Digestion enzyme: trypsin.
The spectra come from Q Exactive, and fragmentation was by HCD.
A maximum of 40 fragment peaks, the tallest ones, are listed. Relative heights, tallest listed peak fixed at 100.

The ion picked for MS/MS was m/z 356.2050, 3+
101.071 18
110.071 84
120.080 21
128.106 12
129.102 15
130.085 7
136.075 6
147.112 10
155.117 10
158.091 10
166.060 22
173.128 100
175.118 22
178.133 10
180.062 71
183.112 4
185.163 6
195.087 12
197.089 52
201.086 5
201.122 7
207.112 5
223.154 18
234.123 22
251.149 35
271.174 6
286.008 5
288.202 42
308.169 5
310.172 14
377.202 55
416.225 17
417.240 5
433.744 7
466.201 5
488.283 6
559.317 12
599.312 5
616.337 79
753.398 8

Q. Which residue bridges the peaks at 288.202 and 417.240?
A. The spacing comes out at 129.038. That corresponds to glutamate (E), residue mass 129.043.

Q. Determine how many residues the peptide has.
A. Its length is 10 residues.

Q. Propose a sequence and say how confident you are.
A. TVLHGAAELR
How sure: 99%

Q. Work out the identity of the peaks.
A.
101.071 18 unassigned
110.071 84 Imm-H
120.080 21 unassigned
128.106 12 unassigned
129.102 15 unassigned
130.085 7 unassigned
136.075 6 unassigned
147.112 10 unassigned
155.117 10 unassigned
158.091 10 y1-NH3
166.060 22 unassigned
173.128 100 a2
175.118 22 y1
178.133 10 unassigned
180.062 71 unassigned
183.112 4 b2-H2O
185.163 6 unassigned
195.087 12 int. HG
197.089 52 unassigned
201.086 5 int. AE
201.122 7 b2
207.112 5 unassigned
223.154 18 int. LH-CO
234.123 22 unassigned
251.149 35 int. LH
271.174 6 y2-NH3
286.008 5 unassigned
288.202 42 y2
308.169 5 int. LHG
310.172 14 unassigned
377.202 55 y7^2
416.225 17 unassigned
417.240 5 y3
433.744 7 y8^2
466.201 5 unassigned
488.283 6 y4
559.317 12 y5
599.312 5 y6-NH3
616.337 79 y6
753.398 8 y7